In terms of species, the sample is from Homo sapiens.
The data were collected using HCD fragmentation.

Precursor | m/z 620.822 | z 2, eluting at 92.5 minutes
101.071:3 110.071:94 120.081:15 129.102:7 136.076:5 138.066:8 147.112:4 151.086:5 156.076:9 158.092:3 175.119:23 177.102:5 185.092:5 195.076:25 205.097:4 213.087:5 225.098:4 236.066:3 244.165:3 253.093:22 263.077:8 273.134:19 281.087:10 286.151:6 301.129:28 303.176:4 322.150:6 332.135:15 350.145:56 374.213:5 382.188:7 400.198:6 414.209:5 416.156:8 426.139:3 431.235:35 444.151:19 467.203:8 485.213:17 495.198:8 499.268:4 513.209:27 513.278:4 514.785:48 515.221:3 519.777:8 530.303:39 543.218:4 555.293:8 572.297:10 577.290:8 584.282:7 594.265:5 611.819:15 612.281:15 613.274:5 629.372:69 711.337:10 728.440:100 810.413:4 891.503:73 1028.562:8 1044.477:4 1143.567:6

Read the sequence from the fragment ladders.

With a charge of 2+, the precursor at m/z 620.822 amounts to 1239.629 Da as a neutral molecule.

y-ion series, C-terminus onward, starting at 19.018 (water plus a proton):
y1 175.119: +156.101 = R
y2 303.176: +128.057 = Q
y3 374.213: +71.037 = A
y4 431.235: +57.022 = G
y5 530.303: +99.068 = V
y6 629.372: +99.069 = V
y7 728.440: +99.068 = V
y8 891.503: +163.063 = Y
y9 1028.562: +137.059 = H
What remains between the final y ion and the whole peptide (MH+)? 212.07 = possibly D + P (order not shown)

b series from the N-terminal end, starting value H+ (1.007):
b2 213.087: +212.080 = possibly D + P (order not shown)
b3 350.145: +137.058 = H
b4 513.209: +163.064 = Y
b5 612.281: +99.072 = V
b6 711.337: +99.056 = V
b7 810.413: +99.076 = V

Putting the steps together: [212.080]HYVVVGAQR. This is not a full sequence.

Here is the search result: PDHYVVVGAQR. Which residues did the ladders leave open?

212.080 = PD (calculated 212.080)
Peptide mass: 1239.636 Da (calculated).

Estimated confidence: 0.99
What each peak is: immonium Q 101.071; immonium H 110.071; immonium Y 136.076; y1-NH3 158.092; y1 175.119; a2 185.092; b2-H2O 195.076; b2 213.087; int(DH-CO) 225.098; int(DH) 253.093; int(HY-CO) 273.134; y2-NH3 286.151; int(HY) 301.129; y2 303.176; a3 322.150; b3-H2O 332.135; b3 350.145; y3 374.213; int(HYV) 400.198; y4-NH3 414.209; int(DHY) 416.156; y4 431.235; a4 485.213; b4-H2O 495.198; int(HYVV) 499.268; b4 513.209; y5-NH3 513.278; y9++ 514.785; int(DHYV) 515.221; y5 530.303; y10++ 572.297; a5 584.282; b5-H2O 594.265; precursor-H2O++ 611.819; b5 612.281; y6 629.372; b6 711.337; y7 728.440; b7 810.413; y8 891.503; y9 1028.562